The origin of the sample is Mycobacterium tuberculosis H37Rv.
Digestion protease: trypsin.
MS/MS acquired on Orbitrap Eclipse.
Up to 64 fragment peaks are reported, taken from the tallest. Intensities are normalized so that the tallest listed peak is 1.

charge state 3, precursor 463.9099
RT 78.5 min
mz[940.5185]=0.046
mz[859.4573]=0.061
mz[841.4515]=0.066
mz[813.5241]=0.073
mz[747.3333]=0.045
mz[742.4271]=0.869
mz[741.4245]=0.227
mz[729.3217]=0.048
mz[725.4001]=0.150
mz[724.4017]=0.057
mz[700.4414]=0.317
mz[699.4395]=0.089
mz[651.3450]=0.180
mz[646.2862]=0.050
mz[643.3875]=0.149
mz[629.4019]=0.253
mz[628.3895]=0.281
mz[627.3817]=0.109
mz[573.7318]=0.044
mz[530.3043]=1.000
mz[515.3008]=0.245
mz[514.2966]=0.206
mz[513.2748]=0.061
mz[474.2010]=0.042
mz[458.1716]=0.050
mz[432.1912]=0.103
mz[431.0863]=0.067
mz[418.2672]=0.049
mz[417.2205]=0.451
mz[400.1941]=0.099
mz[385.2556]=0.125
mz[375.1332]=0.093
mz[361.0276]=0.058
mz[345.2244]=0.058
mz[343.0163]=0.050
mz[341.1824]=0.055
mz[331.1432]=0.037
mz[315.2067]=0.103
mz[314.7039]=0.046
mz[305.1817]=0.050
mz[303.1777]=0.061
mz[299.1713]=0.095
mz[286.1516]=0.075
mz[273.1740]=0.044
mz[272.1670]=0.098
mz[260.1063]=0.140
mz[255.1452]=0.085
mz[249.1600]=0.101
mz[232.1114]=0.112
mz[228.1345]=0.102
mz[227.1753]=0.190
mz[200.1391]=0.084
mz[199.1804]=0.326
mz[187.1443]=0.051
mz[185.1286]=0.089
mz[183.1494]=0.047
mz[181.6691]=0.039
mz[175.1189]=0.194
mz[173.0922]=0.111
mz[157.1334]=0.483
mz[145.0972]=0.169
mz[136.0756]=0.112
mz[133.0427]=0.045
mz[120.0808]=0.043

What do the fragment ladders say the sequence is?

The neutral mass calculated from the precursor m/z 463.9099 and charge 3+ is 1388.708 Da.

The y series is read from the C-terminus and starts from water plus a proton (19.018):
y1 175.1189: +156.1011 = R
y2 303.1777: +128.0588 = Q
y3 417.2205: +114.0428 = N
y4 530.3043: +113.0838 = L/I
y5 643.3875: +113.0832 = L/I
y7 859.4573: +216.0698 = a gap consistent with D + T, or E + S
From the last y ion to the intact peptide (MH+): 530.26 = a gap, not read here

b series (read from the N-terminus; start 1.007, a proton):
b2 173.0922: +172.0849 = a gap consistent with A + T
b4 432.1912: +259.0990 = a gap consistent with C(+57.02) + V, or M + Q
b6 646.2862: +214.0950 = a gap consistent with D + V
b7 747.3333: +101.0471 = T

From b 432.1912, y 859.4573 and the neutral mass: 99.07 = V
From b 646.2862, y 859.4573 and the neutral mass: 115.02 = D

That gives [172.0849][259.0990]VDTLLNQR; these steps do not settle the rest. Each L may be isoleucine.

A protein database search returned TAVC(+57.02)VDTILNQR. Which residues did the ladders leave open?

172.0849: TA, 172.085 by calculation
259.0990: VC(+57.02), 259.099 by calculation
Total: 1388.708 Da calculated, 1388.708 Da from the precursor.

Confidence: 99%
Assignments: y1 at 175.1189 | y2 at 303.1777 | y3 at 417.2205 | y4 at 530.3043 | y5 at 643.3875 | y7 at 859.4573 | b2 at 173.0922 | b4 at 432.1912 | b6 at 646.2862 | b7 at 747.3333 | y2-NH3 at 286.1516 | y3-NH3 at 400.1941 | y4-NH3 at 513.2748 | y7-H2O at 841.4515 | y8-H2O at 940.5185 | b7-H2O at 729.3217 | a2 at 145.0972 | internal AVC(+57.02) at 331.1432 | internal C(+57.02)VD at 375.1332 | internal VC(+57.02)VD at 474.2010 | imm C(cam) at 133.0427
Probable co-eluting peptide: AINLELPR, 2+, precursor 463.28. Ions: b2 at 185.1286 | b3 at 299.1713 | y3 at 385.2556 | y4 at 514.2966 | y5 at 627.3817 | y6 at 741.4245